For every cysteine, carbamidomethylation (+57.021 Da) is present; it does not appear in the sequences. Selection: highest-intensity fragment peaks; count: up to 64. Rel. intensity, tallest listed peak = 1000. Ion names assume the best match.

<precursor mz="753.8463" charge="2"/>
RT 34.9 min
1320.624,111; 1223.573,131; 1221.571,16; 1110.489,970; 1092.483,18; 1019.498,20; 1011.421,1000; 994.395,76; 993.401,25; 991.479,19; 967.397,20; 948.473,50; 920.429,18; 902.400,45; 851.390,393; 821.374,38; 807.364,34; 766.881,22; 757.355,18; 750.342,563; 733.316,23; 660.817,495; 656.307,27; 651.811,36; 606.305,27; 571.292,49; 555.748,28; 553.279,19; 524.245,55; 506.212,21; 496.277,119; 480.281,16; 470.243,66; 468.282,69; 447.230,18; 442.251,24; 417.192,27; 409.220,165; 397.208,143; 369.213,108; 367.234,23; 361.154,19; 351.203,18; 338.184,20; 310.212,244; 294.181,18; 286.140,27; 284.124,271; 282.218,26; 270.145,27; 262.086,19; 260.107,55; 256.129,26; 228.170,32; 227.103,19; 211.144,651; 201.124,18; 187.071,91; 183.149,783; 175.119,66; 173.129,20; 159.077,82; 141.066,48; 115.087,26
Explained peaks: 159.077 (a2) | 175.119 (y1) | 183.149 (int(PI-CO)) | 187.071 (b2) | 211.144 (int(PI)) | 227.103 (int(EP)) | 256.129 (a3) | 260.107 (int(VC)) | 262.086 (int(CT)) | 284.124 (b3) | 310.212 (int(PIV)) | 338.184 (y2) | 361.154 (int(VCT)) | 369.213 (a4) | 397.208 (b4) | 409.220 (y3) | 417.192 (y7-H2O²⁺) | 468.282 (a5) | 470.243 (int(PIVC)) | 496.277 (b5) | 506.212 (y8²⁺) | 524.245 (y4) | 555.748 (y9²⁺) | 571.292 (int(PIVCT)) | 651.811 (y11-H2O²⁺) | 656.307 (b6) | 660.817 (y11²⁺) | 733.316 (y6-NH3) | 750.342 (y6) | 757.355 (b7) | 851.390 (y7) | 993.401 (y8-H2O) | 994.395 (y8-NH3) | 1011.421 (y8) | 1092.483 (y9-H2O) | 1110.489 (y9) | 1223.573 (y10) | 1320.624 (y11)
Peptide call: GEPIVCTPEDAYR, 99%
Mods: only the fixed ones | Backbone bonds with an ion: 10 of 12 | Taxon: Synechocystis sp. | Measured neutral mass: 1505.678 Da

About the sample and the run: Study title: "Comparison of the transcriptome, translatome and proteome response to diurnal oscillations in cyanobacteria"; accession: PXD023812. Source organism: Synechocystis sp. PCC 6803 substr. GT-I. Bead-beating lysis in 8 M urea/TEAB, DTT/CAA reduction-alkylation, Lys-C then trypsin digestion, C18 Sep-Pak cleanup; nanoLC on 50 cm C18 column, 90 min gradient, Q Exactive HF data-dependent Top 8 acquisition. Proteins were cut into peptides with trypsin. Note that the data were acquired on Q Exactive HF with HCD fragmentation.